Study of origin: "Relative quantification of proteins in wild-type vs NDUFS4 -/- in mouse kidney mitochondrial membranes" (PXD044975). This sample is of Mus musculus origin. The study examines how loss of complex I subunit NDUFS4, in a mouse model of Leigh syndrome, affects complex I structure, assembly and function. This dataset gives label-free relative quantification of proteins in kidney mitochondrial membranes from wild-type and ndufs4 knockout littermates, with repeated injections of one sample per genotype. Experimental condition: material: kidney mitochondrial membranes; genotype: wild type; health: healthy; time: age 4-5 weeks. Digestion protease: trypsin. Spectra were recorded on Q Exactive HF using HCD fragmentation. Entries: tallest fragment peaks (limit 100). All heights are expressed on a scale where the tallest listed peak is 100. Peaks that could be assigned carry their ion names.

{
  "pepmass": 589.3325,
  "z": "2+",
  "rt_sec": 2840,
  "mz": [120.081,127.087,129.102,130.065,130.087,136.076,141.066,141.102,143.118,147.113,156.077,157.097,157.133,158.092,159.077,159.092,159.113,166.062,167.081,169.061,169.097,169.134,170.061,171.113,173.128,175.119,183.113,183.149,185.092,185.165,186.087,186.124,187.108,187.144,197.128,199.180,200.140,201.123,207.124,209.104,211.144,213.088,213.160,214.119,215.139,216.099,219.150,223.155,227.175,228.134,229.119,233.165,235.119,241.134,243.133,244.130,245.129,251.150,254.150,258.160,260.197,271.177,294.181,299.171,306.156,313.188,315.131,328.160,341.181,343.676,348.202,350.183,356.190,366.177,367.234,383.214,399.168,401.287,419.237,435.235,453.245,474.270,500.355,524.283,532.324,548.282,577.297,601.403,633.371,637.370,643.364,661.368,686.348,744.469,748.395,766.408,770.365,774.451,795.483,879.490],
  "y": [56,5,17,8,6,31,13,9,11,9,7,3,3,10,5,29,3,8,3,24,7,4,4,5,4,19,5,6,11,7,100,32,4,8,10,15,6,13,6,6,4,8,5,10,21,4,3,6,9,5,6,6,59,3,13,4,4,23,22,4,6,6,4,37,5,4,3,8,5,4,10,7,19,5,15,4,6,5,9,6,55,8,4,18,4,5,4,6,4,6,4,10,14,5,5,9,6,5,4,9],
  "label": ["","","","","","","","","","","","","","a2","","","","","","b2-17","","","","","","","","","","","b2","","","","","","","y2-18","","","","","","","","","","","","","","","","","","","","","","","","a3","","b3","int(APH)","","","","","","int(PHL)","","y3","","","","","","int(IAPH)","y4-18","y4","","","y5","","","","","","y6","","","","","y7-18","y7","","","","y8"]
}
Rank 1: ANLLEIAPHLS
Match confidence: secure
Chemical formula: C53H88N14O16
Precursor error: +0.1 ppm
Bonds covered: 7 of 10
Protein match: Glycerol-3-phosphate dehydrogenase, mitochondrial (Gpd2, Q64521)
Protein's organism: Mus musculus
Neutral mass: 1176.650 Da
Specificity: one end was not made by the enzyme
Residues the ladder does not order: A1-N2, H9-S11